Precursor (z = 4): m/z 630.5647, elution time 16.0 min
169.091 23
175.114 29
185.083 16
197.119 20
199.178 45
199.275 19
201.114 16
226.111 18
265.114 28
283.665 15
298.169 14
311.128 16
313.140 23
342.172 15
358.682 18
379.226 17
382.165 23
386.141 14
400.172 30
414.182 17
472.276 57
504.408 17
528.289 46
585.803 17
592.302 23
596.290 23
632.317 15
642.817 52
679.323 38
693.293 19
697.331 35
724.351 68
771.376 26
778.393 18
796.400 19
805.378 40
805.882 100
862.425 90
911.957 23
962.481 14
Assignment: SPGSAPVTVIYYNDKRPSDIPSR [95%]
Modified residues: none; Chemical formula: C111H175N31O36; Explained intensity: 70%; Source protein: Ig-like domain-containing protein (A0A8V0ZVP0); Location: 59-81; Organism: Gallus gallus; Residues the ladder does not order: S1-P2, G3-A5, P6-V7, K15-R16, P17-D19, I20-S22
Ion assignments: 169.091 is internal-AP | 175.114 is y1 | 185.083 is b2 | 298.169 is internal-PVT | 311.128 is b4-H2O | 313.140 is internal-PGSA | 342.172 is y3-NH3 | 382.165 is b5-H2O | 400.172 is b5 | 472.276 is y4 | 528.289 is y9++ | 585.803 is y10++ | 596.290 is b7 | 642.817 is y11++ | 679.323 is b8-H2O | 697.331 is b8 | 724.351 is y12++ | 771.376 is y7 | 778.393 is b9-H2O | 796.400 is b9 | 805.882 is y13++ | 862.425 is y14++ | 911.957 is y15++ | 962.481 is y16++

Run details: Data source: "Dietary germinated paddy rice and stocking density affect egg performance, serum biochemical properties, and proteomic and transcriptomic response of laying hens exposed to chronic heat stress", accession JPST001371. organism=Gallus gallus. Laying hens under chronic cyclic heat stress were raised at low or high stocking density and fed diets with 0, 74 or 148 g/kg germinated paddy rice in a 2 × 3 factorial design. Serum was sampled at 0, 7 and 14 weeks and analysed by shotgun proteomics to find proteins responding to density and diet. Recorded for this sample: strain: Hy-line Brown; material: serum; heat stress: chronic cyclic 27-35 °C; method: nanoLC-MS/MS Q-TOF positive mode. Digestion protease: trypsin.